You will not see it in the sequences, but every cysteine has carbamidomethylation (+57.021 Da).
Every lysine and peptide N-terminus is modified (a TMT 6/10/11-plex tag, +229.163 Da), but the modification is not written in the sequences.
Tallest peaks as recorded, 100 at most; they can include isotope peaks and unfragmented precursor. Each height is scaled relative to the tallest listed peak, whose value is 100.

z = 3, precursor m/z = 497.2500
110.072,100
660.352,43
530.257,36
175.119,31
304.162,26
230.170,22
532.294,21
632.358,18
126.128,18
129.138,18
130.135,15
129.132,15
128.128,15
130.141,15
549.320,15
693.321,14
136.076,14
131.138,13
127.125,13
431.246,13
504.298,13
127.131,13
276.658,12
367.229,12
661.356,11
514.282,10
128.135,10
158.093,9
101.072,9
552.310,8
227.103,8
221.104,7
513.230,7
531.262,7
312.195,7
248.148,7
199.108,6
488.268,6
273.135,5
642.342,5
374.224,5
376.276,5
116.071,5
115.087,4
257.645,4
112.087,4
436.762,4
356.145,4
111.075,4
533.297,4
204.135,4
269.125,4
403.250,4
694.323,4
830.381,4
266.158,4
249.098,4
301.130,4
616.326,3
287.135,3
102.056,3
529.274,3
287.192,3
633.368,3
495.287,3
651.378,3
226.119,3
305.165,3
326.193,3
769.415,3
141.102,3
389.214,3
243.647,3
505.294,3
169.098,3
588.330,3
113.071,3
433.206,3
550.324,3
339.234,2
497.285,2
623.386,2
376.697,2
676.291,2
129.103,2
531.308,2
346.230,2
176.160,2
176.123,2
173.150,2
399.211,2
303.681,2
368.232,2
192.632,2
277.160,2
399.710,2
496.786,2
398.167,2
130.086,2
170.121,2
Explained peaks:
| m/z | ion |
|---|---|
| 175.119 | y1 +R |
| 304.162 | y2 +E |
| 433.206 | y3 +E |
| 530.257 | y4 +P |
| 693.321 | y5 +Y |
| 830.381 | y6 +H |
| 287.192 | b1 +G |
| 374.224 | b2 +S |
| 431.246 | b3 +G |
| 532.294 | b4 +T |
| 660.352 | b5 +Q |
| 399.211 | b6^2 +H |
| 158.093 | y1-NH3 |
| 287.135 | y2-NH3 |
| 513.230 | y4-NH3 |
| 676.291 | y5-NH3 |
| 514.282 | b4-H2O |
| 642.342 | b5-H2O |
| 346.230 | a2 |
| 403.250 | a3 |
| 504.298 | a4 |
| 632.358 | a5 |
| 199.108 | internal PE-CO |
| 227.103 | internal PE |
| 273.135 | internal HY-CO |
| 301.130 | internal HY |
| 356.145 | internal PEE |
| 101.072 | imm(Q) |
| 102.056 | imm(E) |
| 110.072 | imm(H) |
| 112.087 | imm(R-NH3) |
| 136.076 | imm(Y) |
| 230.170 | whole tag |
| 126.128 | reporter |
| 127.125 | reporter |
| 127.131 | reporter |
| 128.128 | reporter |
| 128.135 | reporter |
| 129.132 | reporter |
| 129.138 | reporter |
| 130.135 | reporter |
| 130.141 | reporter |
| 131.138 | reporter |
| 111.075 | imm(H) M+1 |
| 176.123 | y1 M+1 |
| 305.165 | y2 M+1 |
| 399.710 | b6^2 M+1 |
| 531.262 | y4 M+1 |
| 533.297 | b4 M+1 |
| 661.356 | b5 M+1 |
| 694.323 | y5 M+1 |
ID: GSGTQHYPEER [0.99]
Modifications: only the fixed ones
Precursor error: +8.2 ppm
Share of listed intensity explained: 77%
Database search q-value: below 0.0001
Organism: Mus musculus
Measured neutral mass: 1488.728 Da
Residues whose order the peaks leave open: none

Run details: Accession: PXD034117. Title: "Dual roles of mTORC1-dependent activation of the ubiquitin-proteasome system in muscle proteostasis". organism=Mus musculus. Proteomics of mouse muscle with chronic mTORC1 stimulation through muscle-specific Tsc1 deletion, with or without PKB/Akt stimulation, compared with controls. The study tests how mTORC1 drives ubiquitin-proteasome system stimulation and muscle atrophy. Gastrocnemius or tibialis anterior lysed in SDC, trypsin digested, TMT 10-plex labeled, high-pH fractionated into 12 fractions; nanoLC (EASY-nLC 1000, C18, 90 min gradient) on Q Exactive HF, HCD. The sample: material: skeletal muscle. The enzyme used for digestion was trypsin. Instrument: Q Exactive HF.